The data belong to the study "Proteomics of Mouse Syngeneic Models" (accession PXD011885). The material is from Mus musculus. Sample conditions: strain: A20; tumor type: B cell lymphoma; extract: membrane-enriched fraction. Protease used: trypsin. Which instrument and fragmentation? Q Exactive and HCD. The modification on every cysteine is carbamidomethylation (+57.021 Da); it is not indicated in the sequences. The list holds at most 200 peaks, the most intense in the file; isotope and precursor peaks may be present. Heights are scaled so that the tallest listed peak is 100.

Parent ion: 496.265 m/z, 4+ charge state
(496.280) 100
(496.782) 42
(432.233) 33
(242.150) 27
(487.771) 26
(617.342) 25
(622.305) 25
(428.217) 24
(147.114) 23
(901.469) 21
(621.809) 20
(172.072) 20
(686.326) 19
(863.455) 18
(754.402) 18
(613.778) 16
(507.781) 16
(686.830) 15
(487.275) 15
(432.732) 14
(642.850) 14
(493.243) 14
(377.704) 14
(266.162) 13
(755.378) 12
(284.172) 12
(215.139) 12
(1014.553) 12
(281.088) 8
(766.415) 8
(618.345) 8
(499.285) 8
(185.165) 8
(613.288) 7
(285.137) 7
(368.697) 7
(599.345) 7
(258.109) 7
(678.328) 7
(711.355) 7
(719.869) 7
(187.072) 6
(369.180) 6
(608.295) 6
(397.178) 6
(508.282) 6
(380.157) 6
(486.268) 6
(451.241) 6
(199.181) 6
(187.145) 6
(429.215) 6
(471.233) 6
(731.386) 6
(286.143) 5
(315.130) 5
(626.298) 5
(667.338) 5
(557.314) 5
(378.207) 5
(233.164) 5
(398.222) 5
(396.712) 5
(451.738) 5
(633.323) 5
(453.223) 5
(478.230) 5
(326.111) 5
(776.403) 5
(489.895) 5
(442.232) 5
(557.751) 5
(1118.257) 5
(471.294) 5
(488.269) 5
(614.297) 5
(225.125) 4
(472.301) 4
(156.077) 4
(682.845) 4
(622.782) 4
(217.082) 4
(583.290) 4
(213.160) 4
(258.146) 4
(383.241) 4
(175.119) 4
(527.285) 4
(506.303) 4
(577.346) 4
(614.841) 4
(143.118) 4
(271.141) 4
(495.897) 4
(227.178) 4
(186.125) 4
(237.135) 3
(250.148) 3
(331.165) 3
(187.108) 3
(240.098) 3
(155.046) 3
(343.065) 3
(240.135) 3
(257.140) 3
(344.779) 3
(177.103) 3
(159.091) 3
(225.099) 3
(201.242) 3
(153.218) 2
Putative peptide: IQEGVGNGNVLFHSFVHK
Conf.: 99%
Modified residues: none; Intensity explained: 32%; Bonds covered: 13 of 17; Source protein: Suppressor of SWI4 1 homolog (Ppan, Q91YU8); Observed mass: 1981.031 Da; Residues whose order the peaks leave open: I1-Q2, E3-G4, G6-N7, S14-F15
Fragment annotation: y1 (147.11), y2 (284.17), y3 (383.24), y5 (617.34), y6 (754.40), y6(2+) (377.70), y7 (901.47), y7(2+) (451.24), y8 (1014.55), y8(2+) (507.78), y9(2+) (557.31), y11(2+) (642.85), b2 (242.15), b4 (428.22), b5 (527.29), b8 (755.38), y2-H2O (266.16), y6-H2O(2+) (368.70), y7-H2O(2+) (442.23), y13-NH3(2+) (719.87), b2-NH3 (225.13), a5 (499.29), int. VGN (271.14), int. EGV (286.14), int. QEG (315.13), int. LFH (398.22), int. HSFV (471.23), y6(2+) iso1 (378.21), y8(2+) iso1 (508.28), y5 iso1 (618.35)